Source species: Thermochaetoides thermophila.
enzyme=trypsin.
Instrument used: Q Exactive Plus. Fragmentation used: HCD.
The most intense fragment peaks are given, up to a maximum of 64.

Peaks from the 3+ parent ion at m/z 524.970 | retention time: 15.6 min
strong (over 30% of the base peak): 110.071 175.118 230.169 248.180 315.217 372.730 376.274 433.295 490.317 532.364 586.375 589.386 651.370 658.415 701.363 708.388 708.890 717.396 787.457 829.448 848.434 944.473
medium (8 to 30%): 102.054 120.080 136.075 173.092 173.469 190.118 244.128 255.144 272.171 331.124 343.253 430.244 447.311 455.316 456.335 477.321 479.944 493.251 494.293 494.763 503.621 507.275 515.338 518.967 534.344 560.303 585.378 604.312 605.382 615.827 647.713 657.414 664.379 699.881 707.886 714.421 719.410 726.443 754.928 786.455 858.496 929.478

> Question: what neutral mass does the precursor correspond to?
1571.888 Da, obtained as 3 × (m/z − 1.00728).

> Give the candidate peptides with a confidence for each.
[+229.1629]-LLEEDDK[+229.1629]PR
Estimated probability: 99%

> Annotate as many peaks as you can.
315.217 = y3 2+, 230.169 = cleaved tag, 372.730 = y4 2+, 651.370 = b7 2+, 944.473 = b6, 829.448 = b5, 175.118 = y1, 255.144 = y2-NH3, 585.378 = b3, 272.171 = y2, 430.244 = y5 2+, 343.253 = b1, 714.421 = b4, 518.967 = p-H2O 3+, 615.827 = y8 2+, 494.763 = y6 2+, 726.443 = y4-H2O, 456.335 = b2, 102.054 = immonium E

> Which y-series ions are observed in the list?
y1, y2, y3, y4, y5, y6 and y8.

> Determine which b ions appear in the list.
b1, b2, b3, b4, b5, b6 and b7.